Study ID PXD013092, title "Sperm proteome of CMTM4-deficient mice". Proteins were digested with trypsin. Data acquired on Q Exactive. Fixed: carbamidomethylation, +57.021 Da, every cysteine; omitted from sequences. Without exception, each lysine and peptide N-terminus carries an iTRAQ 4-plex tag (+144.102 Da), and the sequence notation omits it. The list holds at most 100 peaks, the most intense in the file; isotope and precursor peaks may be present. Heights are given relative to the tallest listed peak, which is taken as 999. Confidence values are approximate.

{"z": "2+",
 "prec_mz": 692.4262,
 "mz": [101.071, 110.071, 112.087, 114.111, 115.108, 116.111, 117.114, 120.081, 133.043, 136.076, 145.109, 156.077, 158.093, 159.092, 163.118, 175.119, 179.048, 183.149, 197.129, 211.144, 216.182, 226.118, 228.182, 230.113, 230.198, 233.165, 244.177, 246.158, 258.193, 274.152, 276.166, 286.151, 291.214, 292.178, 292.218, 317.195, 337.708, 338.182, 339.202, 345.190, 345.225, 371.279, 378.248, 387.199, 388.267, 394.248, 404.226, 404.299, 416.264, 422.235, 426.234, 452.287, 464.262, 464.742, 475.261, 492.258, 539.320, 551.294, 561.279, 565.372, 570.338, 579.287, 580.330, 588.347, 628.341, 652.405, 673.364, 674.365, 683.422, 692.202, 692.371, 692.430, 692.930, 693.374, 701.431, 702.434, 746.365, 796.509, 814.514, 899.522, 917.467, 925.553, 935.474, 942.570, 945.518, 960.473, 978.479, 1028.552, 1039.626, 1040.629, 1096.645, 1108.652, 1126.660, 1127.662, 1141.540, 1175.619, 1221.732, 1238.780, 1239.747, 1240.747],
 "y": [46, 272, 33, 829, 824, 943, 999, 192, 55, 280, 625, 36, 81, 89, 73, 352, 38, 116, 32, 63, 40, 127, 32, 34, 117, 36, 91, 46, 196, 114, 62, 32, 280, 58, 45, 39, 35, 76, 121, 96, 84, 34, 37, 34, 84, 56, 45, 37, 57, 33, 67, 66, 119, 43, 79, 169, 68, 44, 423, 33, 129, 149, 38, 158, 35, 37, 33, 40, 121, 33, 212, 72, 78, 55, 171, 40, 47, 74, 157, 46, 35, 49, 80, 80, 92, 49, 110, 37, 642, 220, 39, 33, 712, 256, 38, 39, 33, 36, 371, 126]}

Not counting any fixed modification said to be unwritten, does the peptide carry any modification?
None to report.

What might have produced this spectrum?
ISPQLLLATQR 0.99

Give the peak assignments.
175.12 = y1, 404.23 = y3, 475.26 = y4, 588.35 = y5, 701.43 = y6, 814.51 = y7, 942.57 = y8, 1039.63 = y9, 1126.66 = y10, 258.19 = b1, 345.23 = b2, 570.34 = b4, 683.42 = b5, 796.51 = b6, 158.09 = y1-17, 286.15 = y2-17, 387.20 = y3-17, 925.55 = y8-17, 1108.65 = y10-18, 230.20 = a1, 692.43 = precursor^2, 339.20 = internal-PQL, 426.23 = internal-SPQL, 452.29 = internal-PQLL, 565.37 = internal-PQLLL, 101.07 = imm Q, 112.09 = imm R-17, 145.11 = whole tag, 114.11 = reporter, 115.11 = reporter, 116.11 = reporter, 117.11 = reporter, 692.93 = precursor^2 isotope, 702.43 = y6 isotope, 1040.63 = y9 isotope, 1127.66 = y10 isotope

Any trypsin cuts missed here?
The peptide contains none.

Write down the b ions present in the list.
b1, b2, b4, b5 and b6.